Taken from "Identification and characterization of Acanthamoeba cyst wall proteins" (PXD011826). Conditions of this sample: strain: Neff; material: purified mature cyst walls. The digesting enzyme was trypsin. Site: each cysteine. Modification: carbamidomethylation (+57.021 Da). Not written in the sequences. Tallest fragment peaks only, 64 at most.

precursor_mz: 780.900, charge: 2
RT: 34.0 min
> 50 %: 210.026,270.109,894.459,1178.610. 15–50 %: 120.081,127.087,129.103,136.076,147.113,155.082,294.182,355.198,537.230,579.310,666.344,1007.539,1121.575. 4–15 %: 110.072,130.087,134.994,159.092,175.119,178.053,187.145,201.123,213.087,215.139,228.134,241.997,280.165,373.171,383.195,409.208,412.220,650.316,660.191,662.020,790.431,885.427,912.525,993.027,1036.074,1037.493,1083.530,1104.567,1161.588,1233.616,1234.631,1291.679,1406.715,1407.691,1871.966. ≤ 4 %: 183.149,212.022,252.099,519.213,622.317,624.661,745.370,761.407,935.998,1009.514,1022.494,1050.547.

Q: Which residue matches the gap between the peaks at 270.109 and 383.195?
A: Gap: 113.086 | Match: leucine or isoleucine (L/I) | Residue mass: 113.084

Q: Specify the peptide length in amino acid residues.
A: A total of 15 residues.

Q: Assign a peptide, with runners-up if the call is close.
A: GPDLGNLDISGLDFK, firm, 99%

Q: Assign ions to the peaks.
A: immonium F at 120.081, a2 at 127.087, y1-H2O at 129.103, y1-NH3 at 130.087, y1 at 147.113, b2 at 155.082, internal IS at 201.123, internal PD at 213.087, internal NL at 228.134, b3-H2O at 252.099, b3 at 270.109, y2 at 294.182, a4 at 355.198, internal DISG at 373.171, b4 at 383.195, y3 at 409.208, b6-NH3 at 537.230, y5 at 579.310, b7-NH3 at 650.316, y6 at 666.344, y8 at 894.459, y9 at 1007.539, y10-NH3 at 1104.567, y10 at 1121.575, y11-NH3 at 1161.588, y11 at 1178.610, y12 at 1291.679, y13 at 1406.715

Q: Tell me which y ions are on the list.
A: y1, y2, y3, y5, y6, y8, y9, y10, y11, y12 and y13.